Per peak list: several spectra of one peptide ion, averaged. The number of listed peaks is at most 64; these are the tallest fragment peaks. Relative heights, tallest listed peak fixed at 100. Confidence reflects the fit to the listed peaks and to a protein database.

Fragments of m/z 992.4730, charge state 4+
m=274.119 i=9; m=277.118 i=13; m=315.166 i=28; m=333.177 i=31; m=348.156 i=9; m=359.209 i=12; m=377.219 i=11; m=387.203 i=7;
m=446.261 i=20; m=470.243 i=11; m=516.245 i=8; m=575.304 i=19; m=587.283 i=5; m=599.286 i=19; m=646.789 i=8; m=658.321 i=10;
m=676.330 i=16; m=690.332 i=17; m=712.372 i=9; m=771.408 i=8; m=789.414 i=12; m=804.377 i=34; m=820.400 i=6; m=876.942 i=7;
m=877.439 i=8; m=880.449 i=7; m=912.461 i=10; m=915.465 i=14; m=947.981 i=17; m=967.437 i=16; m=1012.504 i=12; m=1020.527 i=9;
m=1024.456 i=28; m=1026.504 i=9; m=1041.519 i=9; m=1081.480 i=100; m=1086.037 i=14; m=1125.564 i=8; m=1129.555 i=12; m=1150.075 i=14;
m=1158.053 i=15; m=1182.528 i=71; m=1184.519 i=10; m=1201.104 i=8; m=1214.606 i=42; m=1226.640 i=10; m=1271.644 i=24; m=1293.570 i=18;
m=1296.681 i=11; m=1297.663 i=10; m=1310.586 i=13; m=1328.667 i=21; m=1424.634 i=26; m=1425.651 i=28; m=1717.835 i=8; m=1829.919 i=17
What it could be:
* IGSFEAALLAYVDRDHAPLMQEIN(deam)Q(deam)TGGYNDEIEGK (0.65)
* IGSFEAALLAYVDRDHAPLMQ(deam)EIN(deam)QTGGYNDEIEGK (0.20)
From protein: ATP synthase subunit alpha (atpA, P0ABB0); Protein positions: 464-499; Taxon: Escherichia coli
Fragment matches (best match): int(FE) at 277.118, y3-18 at 315.166, y3 at 333.177, int(FEA) at 348.156, b4-18 at 387.203, y4 at 446.261, int(PLMQ) at 470.243, b5-18 at 516.245, y5 at 575.304, b6-18 at 587.283, int(PLMQE) at 599.286, b7-18 at 658.321, b7 at 676.330, y6 at 690.332, int(PLMQEI) at 712.372, b8-18 at 771.408, b8 at 789.414, y7 at 804.377, b17^2+ at 915.465, y8 at 967.437, b19^2+ at 1020.527, y9 at 1024.456, y10 at 1081.480, b21^2+ at 1150.075, y11 at 1182.528, b22^2+ at 1214.606, y12-18 at 1293.570, b24^2+ at 1328.667, b17 at 1829.919

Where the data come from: Sample origin: Escherichia coli. Ions fragmented via HCD.